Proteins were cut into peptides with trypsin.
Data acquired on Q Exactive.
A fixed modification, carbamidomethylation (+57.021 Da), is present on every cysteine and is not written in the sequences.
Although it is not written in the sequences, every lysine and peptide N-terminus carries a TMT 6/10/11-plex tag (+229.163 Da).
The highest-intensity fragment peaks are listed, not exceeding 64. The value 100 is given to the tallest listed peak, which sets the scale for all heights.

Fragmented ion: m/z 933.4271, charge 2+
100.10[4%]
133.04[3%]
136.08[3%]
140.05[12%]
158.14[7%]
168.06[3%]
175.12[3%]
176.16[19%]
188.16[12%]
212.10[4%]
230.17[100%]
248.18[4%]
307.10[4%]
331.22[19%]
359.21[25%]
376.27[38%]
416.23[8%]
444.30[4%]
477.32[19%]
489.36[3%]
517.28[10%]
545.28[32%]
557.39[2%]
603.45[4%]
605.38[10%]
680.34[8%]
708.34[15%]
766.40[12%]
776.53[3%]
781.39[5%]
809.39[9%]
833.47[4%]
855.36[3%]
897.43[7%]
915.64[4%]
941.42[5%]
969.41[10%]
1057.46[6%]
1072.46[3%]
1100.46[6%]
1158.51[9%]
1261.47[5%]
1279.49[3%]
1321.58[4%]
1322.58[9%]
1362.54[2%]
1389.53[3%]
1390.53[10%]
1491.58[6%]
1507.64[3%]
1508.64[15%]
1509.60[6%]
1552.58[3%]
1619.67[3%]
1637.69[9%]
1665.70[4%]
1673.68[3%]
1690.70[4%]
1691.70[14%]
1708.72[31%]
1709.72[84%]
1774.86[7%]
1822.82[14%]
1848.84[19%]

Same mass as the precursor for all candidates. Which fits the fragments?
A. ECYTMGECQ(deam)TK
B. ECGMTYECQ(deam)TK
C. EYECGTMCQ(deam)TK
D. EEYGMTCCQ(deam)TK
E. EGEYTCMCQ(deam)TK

It's E: EGEYTCMCQ(deam)TK. Ion types: b and y; matched: 7 for A, 7 for B, 9 for C, 9 for D and 16 for E.

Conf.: 0.98
Peak annotations: 133.04 Imm-C(cam); 136.08 Imm-Y; 230.17 cleaved tag; 331.22 a1; 359.21 b1; 376.27 y1; 416.23 b2; 477.32 y2; 517.28 a3; 545.28 b3; 680.34 a4; 708.34 b4; 766.40 y4; 781.39 a5; 809.39 b5; 897.43 y5; 941.42 a6; 969.41 b6; 1057.46 y6; 1072.46 a7; 1100.46 b7; 1158.51 y7; 1321.58 y8; 1389.53 b9; 1507.64 y10